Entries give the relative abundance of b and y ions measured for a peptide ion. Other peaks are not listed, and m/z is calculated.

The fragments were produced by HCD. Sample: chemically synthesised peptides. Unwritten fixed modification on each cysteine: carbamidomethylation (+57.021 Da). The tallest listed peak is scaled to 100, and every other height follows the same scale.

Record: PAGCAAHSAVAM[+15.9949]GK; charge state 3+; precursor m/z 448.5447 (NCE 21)
147.113/7 y1+
169.097/25 b2+
333.145/40 b7++
376.661/20 b8++
408.705/9 y8++
412.179/9 b9++
422.207/11 y4+
444.224/16 y9++
479.742/13 y10++
521.275/14 y5+
588.268/98 y12++
592.312/15 y6+
623.787/100 y13++
679.344/28 y7+

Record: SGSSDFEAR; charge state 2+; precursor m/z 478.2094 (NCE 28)
145.061/56 b2+
175.119/10 y1+
232.093/30 b3+
246.156/23 y2+
261.637/1 y4++
319.125/1 b4+
362.667/7 y6++
375.199/32 y3+
406.183/16 y7++
434.152/7 b5+
434.693/1 y8++
522.267/78 y4+
637.294/93 y5+
724.326/100 y6+
811.358/67 y7+
868.380/19 y8+

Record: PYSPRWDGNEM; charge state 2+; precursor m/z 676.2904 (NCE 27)
150.058/18 y1+
261.123/58 b2+
348.155/31 b3+
537.244/25 b9++
601.309/9 b5+
601.765/47 b10++
902.416/18 b7+
1004.425/58 y8+
1073.480/33 b9+
1091.458/100 y9+
1202.522/19 b10+
1254.521/46 y10+

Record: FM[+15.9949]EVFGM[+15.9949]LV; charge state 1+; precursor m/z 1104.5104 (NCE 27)
295.111/23 b2+
424.154/58 b3+
523.222/100 b4+
582.296/88 y5+
670.291/40 b5+
681.364/16 y6+
727.312/32 b6+
874.347/70 b7+
987.431/67 b8+

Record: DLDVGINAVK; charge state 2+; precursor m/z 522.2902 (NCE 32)
147.113/25 y1+
229.118/67 b2+
246.181/10 y2+
317.218/10 y3+
344.145/84 b3+
431.261/19 y4+
544.345/7 y5+
601.367/100 y6+
700.435/36 y7+
815.462/83 y8+

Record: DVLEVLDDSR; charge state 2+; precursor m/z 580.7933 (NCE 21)
175.119/14 y1+
215.103/76 b2+
262.151/9 y2+
328.187/45 b3+
377.178/11 y3+
457.229/58 b4+
473.746/88 y8++
492.205/53 y4+
556.298/44 b5+
605.289/100 y5+
669.382/14 b6+
704.357/96 y6+
833.400/76 y7+
946.484/74 y8+